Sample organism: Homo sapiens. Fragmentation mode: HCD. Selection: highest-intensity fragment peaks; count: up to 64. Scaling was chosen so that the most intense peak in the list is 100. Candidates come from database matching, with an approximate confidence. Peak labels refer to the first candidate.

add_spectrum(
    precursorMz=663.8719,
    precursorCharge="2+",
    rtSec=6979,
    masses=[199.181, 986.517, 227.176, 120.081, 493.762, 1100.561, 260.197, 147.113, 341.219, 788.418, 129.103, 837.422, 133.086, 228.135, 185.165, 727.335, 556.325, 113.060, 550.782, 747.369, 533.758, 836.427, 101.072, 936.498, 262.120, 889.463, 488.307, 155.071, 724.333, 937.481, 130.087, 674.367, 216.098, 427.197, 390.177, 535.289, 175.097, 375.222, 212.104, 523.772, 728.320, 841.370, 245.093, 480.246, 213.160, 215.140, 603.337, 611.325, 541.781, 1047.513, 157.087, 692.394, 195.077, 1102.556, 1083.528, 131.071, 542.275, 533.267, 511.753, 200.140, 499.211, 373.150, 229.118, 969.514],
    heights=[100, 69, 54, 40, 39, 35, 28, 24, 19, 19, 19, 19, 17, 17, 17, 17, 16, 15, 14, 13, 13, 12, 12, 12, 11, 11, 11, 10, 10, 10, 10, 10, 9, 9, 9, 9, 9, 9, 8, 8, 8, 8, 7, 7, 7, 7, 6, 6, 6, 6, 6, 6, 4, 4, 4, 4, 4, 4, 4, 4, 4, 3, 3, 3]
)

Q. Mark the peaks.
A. a2+ 199.181, y9+ 986.517, b2+ 227.176, y9++ 493.762, y10+ 1100.561, y2+ 260.197, y1+ 147.113, b3+ 341.219, y7+ 788.418, y1-H2O+ 129.103, internal IN 228.135, y10++ 550.782, y8+ 889.463, y4+ 488.307, y1-NH3+ 130.087, y6+ 674.367, internal TN 216.098, internal NPTN 427.197, y3+ 375.222, internal NP 212.104, y5+ 603.337, y10-H2O++ 541.781, y10-NH3+ 1083.528, y10-NH3++ 542.275, internal IN-CO 200.140, internal DI 229.118

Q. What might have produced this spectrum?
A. IINPTNADIDLK
Match probability: 99%

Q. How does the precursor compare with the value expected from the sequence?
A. The calculated m/z is 663.8668, so the error is +7.7 ppm.

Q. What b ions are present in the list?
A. b2 and b3.

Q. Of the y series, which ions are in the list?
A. y1, y2, y3, y4, y5, y6, y7, y8, y9 and y10.

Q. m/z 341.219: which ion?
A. The peak at m/z 341.219 is assigned to b3+, which represents the first 3 residues (IIN), charge 1+.